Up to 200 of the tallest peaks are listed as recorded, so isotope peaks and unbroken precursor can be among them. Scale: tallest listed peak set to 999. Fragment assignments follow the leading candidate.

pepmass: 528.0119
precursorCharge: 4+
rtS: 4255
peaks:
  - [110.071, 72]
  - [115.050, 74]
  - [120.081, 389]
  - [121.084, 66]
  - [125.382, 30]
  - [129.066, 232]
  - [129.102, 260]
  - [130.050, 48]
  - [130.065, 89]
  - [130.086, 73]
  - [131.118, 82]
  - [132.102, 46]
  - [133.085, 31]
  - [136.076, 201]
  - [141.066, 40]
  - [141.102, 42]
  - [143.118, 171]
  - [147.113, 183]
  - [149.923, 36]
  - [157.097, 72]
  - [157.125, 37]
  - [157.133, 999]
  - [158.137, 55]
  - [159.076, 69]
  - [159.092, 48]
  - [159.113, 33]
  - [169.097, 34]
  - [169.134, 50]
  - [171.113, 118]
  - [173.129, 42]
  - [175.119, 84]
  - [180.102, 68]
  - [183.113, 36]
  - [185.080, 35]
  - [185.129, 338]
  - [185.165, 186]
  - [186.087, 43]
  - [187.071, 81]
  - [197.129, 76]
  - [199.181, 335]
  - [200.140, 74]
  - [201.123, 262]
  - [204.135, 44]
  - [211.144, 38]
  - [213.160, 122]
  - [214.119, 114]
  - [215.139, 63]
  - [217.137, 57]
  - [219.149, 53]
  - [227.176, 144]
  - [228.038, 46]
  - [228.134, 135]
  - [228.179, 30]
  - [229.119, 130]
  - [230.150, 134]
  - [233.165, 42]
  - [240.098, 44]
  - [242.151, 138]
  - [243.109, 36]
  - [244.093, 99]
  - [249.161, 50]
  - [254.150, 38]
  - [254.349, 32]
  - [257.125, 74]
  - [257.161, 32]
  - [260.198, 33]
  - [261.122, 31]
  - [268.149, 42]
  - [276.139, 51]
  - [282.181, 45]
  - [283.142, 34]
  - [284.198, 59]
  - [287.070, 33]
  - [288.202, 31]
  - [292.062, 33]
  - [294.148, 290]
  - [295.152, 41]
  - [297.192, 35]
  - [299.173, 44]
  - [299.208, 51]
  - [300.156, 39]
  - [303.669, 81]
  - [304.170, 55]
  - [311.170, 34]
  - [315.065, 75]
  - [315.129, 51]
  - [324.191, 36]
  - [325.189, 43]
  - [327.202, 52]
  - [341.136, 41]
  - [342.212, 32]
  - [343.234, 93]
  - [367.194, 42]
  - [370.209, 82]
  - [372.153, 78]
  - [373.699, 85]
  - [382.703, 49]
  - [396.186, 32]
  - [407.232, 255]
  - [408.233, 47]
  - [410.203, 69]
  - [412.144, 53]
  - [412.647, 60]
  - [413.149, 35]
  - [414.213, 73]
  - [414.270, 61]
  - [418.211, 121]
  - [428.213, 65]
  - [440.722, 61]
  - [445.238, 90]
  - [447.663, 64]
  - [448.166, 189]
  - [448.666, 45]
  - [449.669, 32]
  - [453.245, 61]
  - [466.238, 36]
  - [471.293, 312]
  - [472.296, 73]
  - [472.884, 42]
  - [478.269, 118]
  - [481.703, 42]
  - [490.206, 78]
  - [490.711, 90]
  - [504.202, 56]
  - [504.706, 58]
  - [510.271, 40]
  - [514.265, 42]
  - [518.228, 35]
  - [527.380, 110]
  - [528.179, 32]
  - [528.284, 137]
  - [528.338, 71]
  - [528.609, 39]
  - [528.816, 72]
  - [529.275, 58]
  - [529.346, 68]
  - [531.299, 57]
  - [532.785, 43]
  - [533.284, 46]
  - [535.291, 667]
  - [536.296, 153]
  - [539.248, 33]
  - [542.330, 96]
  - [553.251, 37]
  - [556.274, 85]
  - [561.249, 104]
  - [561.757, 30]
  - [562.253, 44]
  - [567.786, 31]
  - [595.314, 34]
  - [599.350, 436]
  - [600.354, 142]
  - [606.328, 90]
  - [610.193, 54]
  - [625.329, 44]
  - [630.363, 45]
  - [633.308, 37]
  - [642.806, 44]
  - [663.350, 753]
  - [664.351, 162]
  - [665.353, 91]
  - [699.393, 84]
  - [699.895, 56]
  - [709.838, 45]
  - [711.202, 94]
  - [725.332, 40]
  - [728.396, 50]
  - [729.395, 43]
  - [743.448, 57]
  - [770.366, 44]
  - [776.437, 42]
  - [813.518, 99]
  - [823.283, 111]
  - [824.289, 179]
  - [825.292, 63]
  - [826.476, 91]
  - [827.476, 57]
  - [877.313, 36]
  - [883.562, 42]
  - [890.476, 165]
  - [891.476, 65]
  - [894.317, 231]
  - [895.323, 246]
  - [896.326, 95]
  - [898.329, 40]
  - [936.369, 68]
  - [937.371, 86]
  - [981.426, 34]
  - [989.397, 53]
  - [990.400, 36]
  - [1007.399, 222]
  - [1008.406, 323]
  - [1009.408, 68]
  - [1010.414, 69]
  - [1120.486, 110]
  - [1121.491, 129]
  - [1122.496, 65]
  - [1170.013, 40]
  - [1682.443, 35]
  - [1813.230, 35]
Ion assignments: 147.113 y1, 294.148 y2, 407.232 y3, 478.269 y4, 535.291 y5, 268.149 y5(2+), 606.328 y6, 303.669 y6(2+), 663.350 y7, 776.437 y8, 890.476 y10, 185.129 b2, 242.151 b3, 299.173 b4, 428.213 b5, 556.274 b6, 823.283 b8, 894.317 b9, 1007.399 b10, 1120.486 b11, 129.102 y1-H2O, 130.086 y1-NH3, 230.150 y2-CH4SO, 276.139 y2-H2O, 343.234 y3-CH4SO, 414.270 y4-CH4SO, 471.293 y5-CH4SO, 542.330 y6-CH4SO, 599.350 y7-CH4SO, 826.476 y10-CH4SO, 410.203 b5-H2O, 539.248 b6-NH3, 989.397 b10-H2O, 157.133 a2, 186.087 GAG internal, 214.119 VGG internal, 228.134 LGG internal, 244.093 GGE internal, 257.125 GAGA internal, 315.129 GEQ internal, 327.202 LVGG internal, 372.153 GGEQ internal, 158.137 a2 M+1, 295.152 y2 M+1, 304.170 y6(2+) M+1, 408.233 y3 M+1, 472.296 y5-CH4SO M+1, 536.296 y5 M+1, 600.354 y7-CH4SO M+1, 664.351 y7 M+1, 665.353 y7 M+2, 827.476 y10-CH4SO M+1, 891.476 y10 M+1, 895.323 b9 M+1, 896.326 b9 M+2, 990.400 b10-H2O M+1, 1121.491 b11 M+1, 1122.496 b11 M+2
Proposed sequence: ALGGEQVDAILVGGIGAGALM(+15.99)K + an iron(III) ion in place of three protons (+52.911 Da) (site open)
Posterior probability: 0.90
Protein: Diguanylate cyclase (GQ588_12120, A0A857DJ63) | Position in protein: 57-78 | Species: Dehalobacter restrictus | Measured neutral mass: 2108.018 Da

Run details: This one is from Dehalobacter restrictus. Sonication lysis, ultracentrifugation into soluble and membrane fractions, RapiGest, reduction/alkylation, Trypsin/LysC digestion, C18 stage tip; nanoLC C18 150 min gradient on Orbitrap Exploris 480, DDA top10 HCD. The proteins had been digested by trypsin. Fragment spectra were generated by HCD and measured on Orbitrap Exploris 480.